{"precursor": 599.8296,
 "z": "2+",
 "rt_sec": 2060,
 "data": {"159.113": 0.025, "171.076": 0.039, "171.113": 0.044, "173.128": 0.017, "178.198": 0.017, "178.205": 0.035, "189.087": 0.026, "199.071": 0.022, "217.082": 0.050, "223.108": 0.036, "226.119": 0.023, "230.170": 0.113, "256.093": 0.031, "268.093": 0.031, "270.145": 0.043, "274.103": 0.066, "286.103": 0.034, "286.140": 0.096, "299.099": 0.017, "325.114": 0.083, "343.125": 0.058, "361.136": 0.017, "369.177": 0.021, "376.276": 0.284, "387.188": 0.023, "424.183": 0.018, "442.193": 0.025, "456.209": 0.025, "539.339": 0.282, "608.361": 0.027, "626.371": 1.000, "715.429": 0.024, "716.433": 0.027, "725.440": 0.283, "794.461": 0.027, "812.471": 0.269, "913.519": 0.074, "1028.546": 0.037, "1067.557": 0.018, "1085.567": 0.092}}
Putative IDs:
1) IGDTSVSYK[+229.1629] (99%)
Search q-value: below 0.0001
From protein: Lamin-B1 (Lmnb1, P14733)
Measured neutral mass: 1197.645 Da
Fragment ions:
- 626.371: y3
- 376.276: y1
- 725.440: y4
- 539.339: y2
- 812.471: y5
- 230.170: whole tag
- 286.140: b3
- 1085.567: y8
- 913.519: y6
- 274.103: int GDT
- 217.082: int DT
- 171.113: b2
- 171.076: int TS-H2O
- 1028.546: y7
- 256.093: int GDT-H2O
- 794.461: y5-H2O
- 608.361: y3-H2O
- 189.087: int TS
- 456.209: b5-H2O
- 387.188: b4
- 199.071: int DT-H2O
- 369.177: b4-H2O
- 1067.557: y8-H2O
- 361.136: int GDTS

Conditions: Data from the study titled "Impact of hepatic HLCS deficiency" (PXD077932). Organism of origin: Mus musculus. Recorded for this sample: run type: fraction series; material: liver; genotype: Hlcs floxed; time: 24 h fasted; tmt mix: eGFP-injected control and iCre-injected Hlcs liver knockout; fraction: 21. Proteins were subjected to digestion with trypsin. These are HCD spectra acquired on Orbitrap Fusion Lumos.